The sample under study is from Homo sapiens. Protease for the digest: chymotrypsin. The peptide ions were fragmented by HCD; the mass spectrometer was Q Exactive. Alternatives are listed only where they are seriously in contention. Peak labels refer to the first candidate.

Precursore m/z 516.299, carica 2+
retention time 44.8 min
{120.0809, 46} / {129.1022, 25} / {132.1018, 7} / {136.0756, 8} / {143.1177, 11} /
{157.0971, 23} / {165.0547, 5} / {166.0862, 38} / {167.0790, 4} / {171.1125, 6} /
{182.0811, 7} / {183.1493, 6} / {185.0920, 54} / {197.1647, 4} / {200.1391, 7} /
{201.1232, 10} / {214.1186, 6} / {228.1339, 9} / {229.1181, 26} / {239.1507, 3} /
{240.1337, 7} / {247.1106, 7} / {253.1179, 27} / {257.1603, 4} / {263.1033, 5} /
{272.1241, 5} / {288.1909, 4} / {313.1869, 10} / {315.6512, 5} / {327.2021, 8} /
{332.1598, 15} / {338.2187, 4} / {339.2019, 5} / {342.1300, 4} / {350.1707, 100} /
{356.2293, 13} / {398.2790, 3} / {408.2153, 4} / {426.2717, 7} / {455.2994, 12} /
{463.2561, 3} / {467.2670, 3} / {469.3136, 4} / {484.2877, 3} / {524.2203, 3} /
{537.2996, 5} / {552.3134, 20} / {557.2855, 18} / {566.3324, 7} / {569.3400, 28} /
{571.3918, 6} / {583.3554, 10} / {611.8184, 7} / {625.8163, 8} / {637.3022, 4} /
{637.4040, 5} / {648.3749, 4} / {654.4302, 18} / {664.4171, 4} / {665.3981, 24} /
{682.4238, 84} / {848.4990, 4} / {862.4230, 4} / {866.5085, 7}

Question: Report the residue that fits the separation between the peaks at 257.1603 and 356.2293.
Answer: Here the gap is 99.0690, a match for valine (V) with its residue mass of 99.0684.

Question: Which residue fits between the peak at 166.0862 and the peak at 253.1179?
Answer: Subtraction gives 87.0317, which matches the residue mass of serine (S) (87.0320).

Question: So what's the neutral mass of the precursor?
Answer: From (m/z − 1.00728) × 2 we get 1030.583 Da.

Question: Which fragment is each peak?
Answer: 120.0809: F immonium, 157.0971: int. PS-CO, 166.0862: y1, 185.0920: int. PS, 200.1391: int. QV-CO, 214.1186: int. VN, 228.1339: int. QV, 239.1507: b2-H2O, 240.1337: b2-NH3, 253.1179: y2, 257.1603: b2, 313.1869: int. VVN, 327.2021: int. QVV, 332.1598: y3-H2O, 338.2187: b3-H2O, 339.2019: b3-NH3, 350.1707: y3, 356.2293: b3, 426.2717: int. VVNI, 455.2994: b4, 463.2561: y4, 552.3134: b5-NH3, 569.3400: b5, 654.4302: a6, 664.4171: b6-H2O, 665.3981: b6-NH3, 682.4238: b6, 848.4990: b8-H2O, 866.5085: b8

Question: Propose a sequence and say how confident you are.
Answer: {"KQVVNIPSF": 0.99}

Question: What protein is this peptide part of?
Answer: Small ribosomal subunit protein uS4 (RPS9, P46781), residues 139 to 147.

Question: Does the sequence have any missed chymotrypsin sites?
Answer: Zero missed sites.

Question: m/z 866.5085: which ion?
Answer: Peak m/z 866.5085 -> b8: the first 8 residues (KQVVNIPS), charge 1+.

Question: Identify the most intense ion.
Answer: Ion y3 is the peak at m/z 350.1707: the last 3 residues (PSF), charge 1+.